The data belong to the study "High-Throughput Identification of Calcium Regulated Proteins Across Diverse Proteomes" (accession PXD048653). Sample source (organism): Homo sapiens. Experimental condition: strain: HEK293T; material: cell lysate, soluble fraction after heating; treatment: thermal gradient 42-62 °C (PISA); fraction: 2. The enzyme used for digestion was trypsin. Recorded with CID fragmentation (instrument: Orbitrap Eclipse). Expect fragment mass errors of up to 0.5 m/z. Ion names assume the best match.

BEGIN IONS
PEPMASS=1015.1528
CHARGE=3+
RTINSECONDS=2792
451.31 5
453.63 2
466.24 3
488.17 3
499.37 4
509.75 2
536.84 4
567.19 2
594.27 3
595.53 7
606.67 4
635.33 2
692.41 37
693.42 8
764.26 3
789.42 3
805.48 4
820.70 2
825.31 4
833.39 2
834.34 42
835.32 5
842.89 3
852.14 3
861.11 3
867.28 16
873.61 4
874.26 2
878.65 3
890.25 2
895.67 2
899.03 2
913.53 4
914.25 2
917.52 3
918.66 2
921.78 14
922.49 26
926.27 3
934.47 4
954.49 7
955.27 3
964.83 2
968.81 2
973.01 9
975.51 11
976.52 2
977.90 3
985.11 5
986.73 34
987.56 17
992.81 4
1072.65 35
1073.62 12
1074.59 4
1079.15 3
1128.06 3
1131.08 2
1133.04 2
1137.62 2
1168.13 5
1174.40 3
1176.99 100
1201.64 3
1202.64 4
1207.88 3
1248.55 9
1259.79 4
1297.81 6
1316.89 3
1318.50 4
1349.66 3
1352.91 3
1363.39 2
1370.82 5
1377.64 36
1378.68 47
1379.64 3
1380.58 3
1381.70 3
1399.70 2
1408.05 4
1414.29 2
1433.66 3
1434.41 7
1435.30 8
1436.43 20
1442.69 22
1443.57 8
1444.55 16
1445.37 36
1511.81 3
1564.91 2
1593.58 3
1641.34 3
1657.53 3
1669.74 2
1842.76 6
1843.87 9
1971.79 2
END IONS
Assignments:
m/z 451.31: y1 +K(tmtpro)
m/z 635.33: y3 +AL
m/z 692.41: y4 +G
m/z 878.65: y6 +AD
m/z 975.51: y7 +P
m/z 1072.65: y8 +P
m/z 1201.64: y9 +E
m/z 834.34: y13²⁺
m/z 867.28: y21³⁺
m/z 1248.55: b11
m/z 1377.64: b12 +E
m/z 1842.76: b16
m/z 921.78: b16²⁺
m/z 1971.79: b17 +E
m/z 986.73: b17²⁺
m/z 1176.99: b21²⁺
m/z 789.42: y5-H2O
m/z 693.42: y4 M+1
m/z 976.52: y7 M+1
m/z 1073.62: y8 M+1
Assignment: (ac)-AMAEGERTEC(cam)AEPPRDEPPADGALK(tmtpro) 99%
Modified residues: acetylation on the N-terminus, carbamidomethylation on C10 and a TMTpro tag on K25; Formula: C120[13C]7H204N34[15N]2O46S2; Bond coverage: 10 of 24; Protein match: Serine/threonine-protein phosphatase 5 (PPP5C, P53041); Order not fixed by the main ion series: A1-E4, G5-A11, P13-D16, A20-D21, A23-L24